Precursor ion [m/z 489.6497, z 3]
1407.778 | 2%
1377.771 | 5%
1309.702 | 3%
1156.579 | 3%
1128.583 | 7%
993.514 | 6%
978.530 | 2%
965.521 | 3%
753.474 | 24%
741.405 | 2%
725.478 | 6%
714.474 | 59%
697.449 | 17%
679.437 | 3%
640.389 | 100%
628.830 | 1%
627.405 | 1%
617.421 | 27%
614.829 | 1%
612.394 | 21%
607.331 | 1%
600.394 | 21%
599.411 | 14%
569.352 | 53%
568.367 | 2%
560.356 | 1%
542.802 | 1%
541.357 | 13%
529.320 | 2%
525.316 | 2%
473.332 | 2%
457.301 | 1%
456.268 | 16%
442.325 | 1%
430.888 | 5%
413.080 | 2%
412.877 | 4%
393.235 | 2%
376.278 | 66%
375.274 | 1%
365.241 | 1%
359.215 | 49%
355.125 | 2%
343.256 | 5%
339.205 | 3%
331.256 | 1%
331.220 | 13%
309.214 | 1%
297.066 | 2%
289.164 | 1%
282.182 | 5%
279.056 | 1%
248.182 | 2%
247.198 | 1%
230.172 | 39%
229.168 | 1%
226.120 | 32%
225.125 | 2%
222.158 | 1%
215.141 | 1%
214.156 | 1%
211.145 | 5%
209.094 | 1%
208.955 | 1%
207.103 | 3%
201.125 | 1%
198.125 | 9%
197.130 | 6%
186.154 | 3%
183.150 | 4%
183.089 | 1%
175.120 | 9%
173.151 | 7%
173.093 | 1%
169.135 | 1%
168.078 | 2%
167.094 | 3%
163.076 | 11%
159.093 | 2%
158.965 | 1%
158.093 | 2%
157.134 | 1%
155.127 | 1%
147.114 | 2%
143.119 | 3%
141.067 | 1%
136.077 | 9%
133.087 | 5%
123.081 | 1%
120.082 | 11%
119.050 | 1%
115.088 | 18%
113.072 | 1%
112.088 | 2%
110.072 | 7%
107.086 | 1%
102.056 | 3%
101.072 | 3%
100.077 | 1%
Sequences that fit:
* (tmt)-EPLALPQLK(tmt), probability 99%
Modified residues: a TMT 6/10/11-plex tag on the N-terminus and a TMT 6/10/11-plex tag on K9 | Molecular formula: C63[13C]8H121N13[15N]2O17 | Mass error: -0.1 ppm | Matched intensity: 74% | From protein: Thymidylate synthase (thyA, Q0K889) | Observed mass: 1465.927 Da | Order taken from the database: Q7-L8
Marked peaks: imm(Q) (101.072) | imm(E) (102.056) | int(PL-CO) (183.150) | int(PQ-CO) (198.125) | int(PL) (211.145) | int(PQ) (226.120) | intact tag (230.172) | int(PLA) (282.182) | y3^2 (309.214) | a1 (331.220) | int(LPQ) (339.205) | b1 (359.215) | y1 (376.278) | b2 (456.268) | a3 (541.357) | b3 (569.352) | y3-H2O (599.411) | y3-NH3 (600.394) | a4 (612.394) | y3 (617.421) | b4 (640.389) | y4-NH3 (697.449) | y4 (714.474) | a5 (725.478) | b5 (753.474)

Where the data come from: Source species: Cupriavidus necator H16. Sample conditions: strain: H16; material: cells. The proteins were cleaved with trypsin. The mass spectrometer used for acquisition was Q Exactive. Fragments with a clear isotope pattern were recalculated as singly charged ions.